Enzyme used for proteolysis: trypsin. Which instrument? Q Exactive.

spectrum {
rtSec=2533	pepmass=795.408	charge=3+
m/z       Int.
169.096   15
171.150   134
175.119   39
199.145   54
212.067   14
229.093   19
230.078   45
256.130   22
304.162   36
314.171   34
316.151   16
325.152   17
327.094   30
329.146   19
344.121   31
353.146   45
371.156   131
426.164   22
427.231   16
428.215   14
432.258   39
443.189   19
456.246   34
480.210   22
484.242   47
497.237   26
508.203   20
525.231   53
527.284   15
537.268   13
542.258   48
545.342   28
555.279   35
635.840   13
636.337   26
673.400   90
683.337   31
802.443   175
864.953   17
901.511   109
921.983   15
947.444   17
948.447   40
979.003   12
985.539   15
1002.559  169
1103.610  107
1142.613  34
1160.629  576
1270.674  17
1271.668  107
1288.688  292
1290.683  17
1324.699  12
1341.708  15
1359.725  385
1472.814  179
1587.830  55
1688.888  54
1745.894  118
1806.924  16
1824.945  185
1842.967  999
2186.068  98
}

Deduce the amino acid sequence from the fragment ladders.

For the precursor at m/z 795.408 in charge state 3+, the neutral mass is 2383.202 Da.

From a start of water plus a proton (19.018), the y ions read from the C-terminal end:
y1 175.119: +156.101 = R
y2 304.162: +129.043 = E
y3 432.258: +128.096 = K
y4 545.342: +113.084 = L/I
y5 673.400: +128.058 = Q
y6 802.443: +129.043 = E
y7 901.511: +99.068 = V
y8 1002.559: +101.048 = T
y9 1103.610: +101.051 = T
y10 1160.629: +57.019 = G
y11 1288.688: +128.059 = Q
y12 1359.725: +71.037 = A
y13 1472.814: +113.089 = L/I
y14 1587.830: +115.016 = D
y15 1688.888: +101.058 = T
y16 1745.894: +57.006 = G
y 2186.068: +440.174 = a stretch that the mass alone does not identify
From the final y ion to the full peptide (MH+): 198.14 = maybe V + V

Reading from the N-terminal end, the b series starts at a proton (1.007):
b2 199.145: +198.138 = maybe V + V
b3 314.171: +115.026 = D
b4 428.215: +114.044 = N
b5 542.258: +114.043 = N

Given the precursor mass, the b ion at 542.258 and the y ion at 1745.894 break bonds that are 97.06 apart: P

These singly charged ions give only part of the sequence: (198.138 Da)DNNPGTDLAQGTTVEQLKER. Any L could be I.

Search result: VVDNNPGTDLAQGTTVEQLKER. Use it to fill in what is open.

VV accounts for the 198.138 gap (calc. 198.137).
The peptide's calculated mass is 2383.198 Da.

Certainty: 0.99
Annotated peaks: y17 = 1842.967 | y10 = 1160.629 | y12 = 1359.725 | y11 = 1288.688 | y17-H2O = 1824.945 | y13 = 1472.814 | y6 = 802.443 | y8 = 1002.559 | a2 = 171.150 | PGTD internal = 371.156 | y16 = 1745.894 | y7 = 901.511 | y11-NH3 = 1271.668 | y9 = 1103.610 | y20 = 2186.068 | y5 = 673.400 | y14 = 1587.830 | y15 = 1688.888 | b2 = 199.145 | b5-NH3 = 525.231 | b5 = 542.258 | PGTDL internal = 484.242 | DN internal = 230.078 | y3 = 432.258 | y1 = 175.119 | y2 = 304.162 | PGTDLA internal = 555.279 | y10-H2O = 1142.613 | b3 = 314.171 | DNN internal = 344.121 | y4 = 545.342 | y11-NH3^2 = 636.337 | PGT internal = 256.130 | VDN internal = 329.146 | VDNN internal = 443.189 | NN internal = 229.093 | y11-H2O = 1270.674 | y8-NH3 = 985.539 | y17^2 = 921.983 | y12-H2O = 1341.708 | b4 = 428.215 | y11-H2O^2 = 635.840 | y18^2 = 979.003